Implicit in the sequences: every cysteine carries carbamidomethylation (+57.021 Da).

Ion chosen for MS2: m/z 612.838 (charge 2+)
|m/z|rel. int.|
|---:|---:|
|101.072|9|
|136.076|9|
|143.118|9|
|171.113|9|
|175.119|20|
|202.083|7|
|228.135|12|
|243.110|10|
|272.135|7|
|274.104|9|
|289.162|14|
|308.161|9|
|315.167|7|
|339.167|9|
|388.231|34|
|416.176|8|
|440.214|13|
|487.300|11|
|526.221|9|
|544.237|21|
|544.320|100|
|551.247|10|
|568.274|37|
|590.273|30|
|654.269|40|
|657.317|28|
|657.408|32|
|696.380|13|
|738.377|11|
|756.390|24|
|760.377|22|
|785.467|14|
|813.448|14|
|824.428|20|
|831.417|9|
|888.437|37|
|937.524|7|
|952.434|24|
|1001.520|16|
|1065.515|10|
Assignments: {"y1 +R": 175.119, "y2 +N": 289.162, "y3 +V": 388.231, "y4 +V": 487.300, "y5 +G": 544.320, "y6 +L": 657.408, "y7 +Q": 785.467, "b4": 440.214, "b5 +Q": 568.274, "b7 +LG": 738.377, "y2-17": 272.135, "b3-18": 308.161, "b5-17": 551.247, "internal LG-28": 143.118, "internal LG": 171.113, "internal LN": 228.135, "internal NQ": 243.110, "immonium Q": 101.072}
Assignment: [Gln->pyro-Glu]-QTLNQLGVVNR (99%)
Molecular formula: C52H89N17O17 | Theoretical neutral mass: 1223.6622 Da | Protein match: Short-chain dehydrogenase, putative (Tb05.30H13.140, Q57VE2) | Residues: 258-268 | Organism: Trypanosoma brucei

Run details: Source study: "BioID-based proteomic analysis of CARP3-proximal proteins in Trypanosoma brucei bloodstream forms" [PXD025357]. The sample material stems from Trypanosoma brucei. Sample details: material: cells; time: bloodstream form. Protein digestion was performed with trypsin. Measurements were performed with Q Exactive as the instrument. Charge deconvolution was applied to those fragments whose charge was readable.